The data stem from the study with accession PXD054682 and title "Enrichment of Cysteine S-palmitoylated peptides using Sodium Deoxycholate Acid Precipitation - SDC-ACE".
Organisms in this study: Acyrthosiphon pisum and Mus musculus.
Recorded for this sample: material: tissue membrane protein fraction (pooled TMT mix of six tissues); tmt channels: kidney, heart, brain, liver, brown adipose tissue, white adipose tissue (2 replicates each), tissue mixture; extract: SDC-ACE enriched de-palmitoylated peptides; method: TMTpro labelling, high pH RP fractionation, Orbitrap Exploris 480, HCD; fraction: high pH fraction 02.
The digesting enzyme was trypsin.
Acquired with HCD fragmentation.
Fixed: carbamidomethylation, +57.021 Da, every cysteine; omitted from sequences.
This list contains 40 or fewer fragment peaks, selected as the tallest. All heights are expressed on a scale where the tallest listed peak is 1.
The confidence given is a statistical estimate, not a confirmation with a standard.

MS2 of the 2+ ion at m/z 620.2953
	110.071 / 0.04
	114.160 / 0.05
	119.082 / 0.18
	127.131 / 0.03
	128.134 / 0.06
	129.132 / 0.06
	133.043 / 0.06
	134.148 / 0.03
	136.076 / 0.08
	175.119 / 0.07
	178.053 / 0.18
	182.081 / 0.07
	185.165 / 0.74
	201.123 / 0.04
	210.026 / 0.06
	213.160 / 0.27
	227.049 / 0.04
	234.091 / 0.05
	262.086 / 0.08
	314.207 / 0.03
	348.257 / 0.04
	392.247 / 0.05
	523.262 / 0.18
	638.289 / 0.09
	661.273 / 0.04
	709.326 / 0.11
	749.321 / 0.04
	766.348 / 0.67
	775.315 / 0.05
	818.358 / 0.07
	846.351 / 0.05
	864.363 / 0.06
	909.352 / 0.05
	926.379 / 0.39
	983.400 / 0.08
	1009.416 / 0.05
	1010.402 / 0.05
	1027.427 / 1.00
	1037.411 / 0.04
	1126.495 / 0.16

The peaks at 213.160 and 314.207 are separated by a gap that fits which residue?
A gap of 101.047 fits threonine (T), residue mass 101.048.

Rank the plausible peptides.
IVTCGADRNAY [near certain]

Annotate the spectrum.
133.043: immonium C(cam)
136.076: immonium Y
182.081: y1
185.165: a2
201.123: internal VT
213.160: b2
234.091: internal TC-CO
262.086: internal TC
314.207: b3
523.262: y4
638.289: y5
709.326: y6
749.321: y7-NH3
766.348: y7
909.352: y8-NH3
926.379: y8
1009.416: y9-H2O
1010.402: y9-NH3
1027.427: y9
1126.495: y10

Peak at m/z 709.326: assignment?
The peak at m/z 709.326 is y6: the last 6 residues (ADRNAY), charge 1+.

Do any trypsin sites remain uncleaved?
1, after R8.

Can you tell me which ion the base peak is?
At m/z 1027.427 the ion is y9, which denotes the last 9 residues (TCGADRNAY), charge 1+.

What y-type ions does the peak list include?
y1, y4, y5, y6, y7, y8, y9 and y10.